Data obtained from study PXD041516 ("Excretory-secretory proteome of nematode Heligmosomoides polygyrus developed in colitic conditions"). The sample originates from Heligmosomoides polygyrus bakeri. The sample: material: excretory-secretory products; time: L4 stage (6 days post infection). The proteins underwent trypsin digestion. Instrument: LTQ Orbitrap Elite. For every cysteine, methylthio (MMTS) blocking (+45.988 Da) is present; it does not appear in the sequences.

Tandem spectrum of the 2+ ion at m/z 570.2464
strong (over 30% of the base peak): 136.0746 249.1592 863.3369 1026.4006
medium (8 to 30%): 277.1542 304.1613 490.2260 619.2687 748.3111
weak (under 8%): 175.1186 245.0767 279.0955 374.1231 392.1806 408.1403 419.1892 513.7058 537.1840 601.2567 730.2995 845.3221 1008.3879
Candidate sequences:
- IYDEEADER, 99%
PTMs: none | Calculated mass: 1138.4778 Da | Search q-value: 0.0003 | Source protein: Apyrase-3 (apy-3, G4WZX9) | Position in protein: 244-252 | Order not fixed by the main ion series: none
Identified fragments:
- imm. Y, 136.0746
- y1, 175.1186
- internal-DE, 245.0767
- a2, 249.1592
- b2, 277.1542
- internal-YD, 279.0955
- y2, 304.1613
- b3, 392.1806
- internal-YDE, 408.1403
- y3, 419.1892
- y4, 490.2260
- y8^2, 513.7058
- internal-YDEE, 537.1840
- y5-H2O, 601.2567
- y5, 619.2687
- y6-H2O, 730.2995
- y6, 748.3111
- y7-H2O, 845.3221
- y7, 863.3369
- y8-H2O, 1008.3879
- y8, 1026.4006